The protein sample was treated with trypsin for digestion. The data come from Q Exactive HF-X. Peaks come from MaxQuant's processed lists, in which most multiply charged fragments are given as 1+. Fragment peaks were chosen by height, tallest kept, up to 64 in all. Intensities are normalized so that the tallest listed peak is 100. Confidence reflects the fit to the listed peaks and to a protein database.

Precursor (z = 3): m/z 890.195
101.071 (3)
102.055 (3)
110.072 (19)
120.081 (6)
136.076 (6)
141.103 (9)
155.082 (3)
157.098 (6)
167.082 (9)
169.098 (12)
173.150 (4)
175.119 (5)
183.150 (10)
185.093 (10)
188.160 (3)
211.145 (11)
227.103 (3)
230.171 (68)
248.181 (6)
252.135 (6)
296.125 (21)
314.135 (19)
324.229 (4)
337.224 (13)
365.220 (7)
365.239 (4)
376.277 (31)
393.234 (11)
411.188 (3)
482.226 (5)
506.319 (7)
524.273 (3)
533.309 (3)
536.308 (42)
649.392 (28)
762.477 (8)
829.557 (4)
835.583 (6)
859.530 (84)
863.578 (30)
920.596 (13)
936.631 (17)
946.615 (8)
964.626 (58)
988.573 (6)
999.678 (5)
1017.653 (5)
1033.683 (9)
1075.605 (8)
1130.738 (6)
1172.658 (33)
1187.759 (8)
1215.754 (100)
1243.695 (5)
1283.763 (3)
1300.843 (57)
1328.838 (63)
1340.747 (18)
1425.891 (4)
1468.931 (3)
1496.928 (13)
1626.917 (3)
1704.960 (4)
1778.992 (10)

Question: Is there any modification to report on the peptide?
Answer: Yes, record a TMT 6/10/11-plex tag on the N-terminus, a TMT 6/10/11-plex tag on K3, carbamidomethylation on C17 and a TMT 6/10/11-plex tag on K18.

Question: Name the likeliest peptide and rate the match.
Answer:
* [TMT6plex]-YLK[TMT6plex]TPPGIPAPSEPLLC[Carbamidomethyl]K[TMT6plex], probability 0.99

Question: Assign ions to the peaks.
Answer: 376.277 y1; 536.308 y2; 649.392 y3; 762.477 y4; 859.530 y5; 988.573 y6; 1075.605 y7; 1172.658 y8; 1243.695 y9; 1340.747 y10; 1704.960 y14; 393.234 b1; 506.319 b2; 863.578 b3; 964.626 b4; 1215.754 b7; 1328.838 b8; 1425.891 b9; 1496.928 b10; 946.615 b4-H2O; 365.239 a1; 835.583 a3; 936.631 a4; 1187.759 a7; 1300.843 a8; 1468.931 a10; 141.103 int. PA-CO; 155.082 int. PG; 157.098 int. PS-CO; 167.082 int. PS-H2O; 169.098 int. PA; 183.150 int. IP-CO; 185.093 int. PS; 211.145 int. IP; 227.103 int. EP; 252.135 int. PPG; 296.125 int. PSE-H2O; 314.135 int. PSE; 324.229 int. PLL; 365.220 int. PPGI; 411.188 int. PSEP; 482.226 int. PAPSE; 524.273 int. PSEPL; 533.309 int. PPGIPA; 102.055 immonium E; 136.076 immonium Y; 230.171 whole tag

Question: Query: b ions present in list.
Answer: b1, b2, b3, b4, b7, b8, b9 and b10.

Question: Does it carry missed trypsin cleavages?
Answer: The missed-cleavage count is 1, with no cut after K3.

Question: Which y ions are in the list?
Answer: y1, y2, y3, y4, y5, y6, y7, y8, y9, y10 and y14.

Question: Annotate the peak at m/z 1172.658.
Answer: m/z 1172.658 corresponds to y8, i.e. the last 8 residues (PSEPLLCK), charge 1+.